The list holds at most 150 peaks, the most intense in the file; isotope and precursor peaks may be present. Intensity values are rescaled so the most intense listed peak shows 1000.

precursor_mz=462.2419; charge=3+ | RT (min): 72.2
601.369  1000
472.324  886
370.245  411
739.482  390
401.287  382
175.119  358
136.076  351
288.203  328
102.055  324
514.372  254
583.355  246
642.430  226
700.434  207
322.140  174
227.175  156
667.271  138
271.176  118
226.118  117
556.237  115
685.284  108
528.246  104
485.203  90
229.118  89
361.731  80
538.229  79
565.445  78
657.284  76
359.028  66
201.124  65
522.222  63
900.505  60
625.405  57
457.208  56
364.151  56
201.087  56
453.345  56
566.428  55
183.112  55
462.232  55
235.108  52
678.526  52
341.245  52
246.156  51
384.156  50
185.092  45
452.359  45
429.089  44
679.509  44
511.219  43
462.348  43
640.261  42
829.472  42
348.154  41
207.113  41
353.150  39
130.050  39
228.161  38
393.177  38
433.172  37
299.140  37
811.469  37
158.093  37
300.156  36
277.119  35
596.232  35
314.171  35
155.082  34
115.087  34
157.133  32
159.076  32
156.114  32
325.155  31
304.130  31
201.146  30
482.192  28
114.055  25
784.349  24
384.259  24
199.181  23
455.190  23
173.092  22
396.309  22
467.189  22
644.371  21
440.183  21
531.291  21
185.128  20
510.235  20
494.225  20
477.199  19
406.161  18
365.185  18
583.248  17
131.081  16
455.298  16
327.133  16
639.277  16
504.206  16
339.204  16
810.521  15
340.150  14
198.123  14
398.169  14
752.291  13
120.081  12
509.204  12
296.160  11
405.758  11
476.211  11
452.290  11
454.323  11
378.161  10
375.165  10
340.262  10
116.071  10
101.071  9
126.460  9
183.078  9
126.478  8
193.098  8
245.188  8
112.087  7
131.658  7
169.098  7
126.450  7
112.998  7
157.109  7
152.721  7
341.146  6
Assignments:
- y(5), 601.369
- y(4), 472.324
- y(3), 401.287
- y(1), 175.119
- imm. Y, 136.076
- y(2), 288.203
- imm. E, 102.055
- y(5)-H2O, 583.355
- y(6), 700.434
- b(3), 322.140
- int. LL, 227.175
- b(6)-H2O, 667.271
- y(2)-NH3, 271.176
- b(5), 556.237
- b(6), 685.284
- a(5), 528.246
- b(4), 485.203
- int. EV, 229.118
- b(5)-H2O, 538.229
- a(6), 657.284
- int. EV-CO, 201.124
- y(8), 900.505
- a(4), 457.208
- int. YAE, 364.151
- int. AE, 201.087
- int. YA, 235.108
- int. GYY, 384.156
- y(7), 829.472
- int. YA-CO, 207.113
- int. YY-CO, 299.140
- y(7)-H2O, 811.469
- y(1)-NH3, 158.093
- int. AEV, 300.156
- int. EAL, 314.171
- int. AL-CO, 157.133
- b(2), 159.076
- b(3)-H2O, 304.130
- y(3) 2+, 201.146
- b(7), 784.349
- y(3)-NH3, 384.259
- int. LL-CO, 199.181
- int. GYYA, 455.190
- int. AE-CO, 173.092
- b(4)-H2O, 467.189
- int. AL, 185.128
- a(2), 131.081
- y(4)-NH3, 455.298
- int. YY, 327.133
- int. YYA, 398.169
- int. EAL-H2O, 296.160
- int. AE-H2O, 183.078
- imm. R-NH3, 112.087
- y(1)-H2O, 157.109
Putative peptide: TGYYAEVEALLR
ID confidence: 99%
Next best: n/a
Elemental formula: C63H97N15O20 | Calculated mass: 1383.7034 Da | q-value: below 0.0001 | Protein: GA4 desaturase (SMACR_01528, A0A8S8ZZE0) | Position in protein: 141-152 | Organism: Sordaria macrospora | Order not fixed by the main ion series: T1-G2

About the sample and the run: The sample originates from Sordaria macrospora. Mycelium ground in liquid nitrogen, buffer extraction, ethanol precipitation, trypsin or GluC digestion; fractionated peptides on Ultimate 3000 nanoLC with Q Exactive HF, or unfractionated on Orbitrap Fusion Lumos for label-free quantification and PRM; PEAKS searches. The sample: strain: R19027 (wild type); genotype: wild type; genome: PRJNA391581; material: mycelium; time: 7 days; medium: BMM liquid medium; method: trypsin digestion, pH 8. The peptides come from proteins digested with trypsin.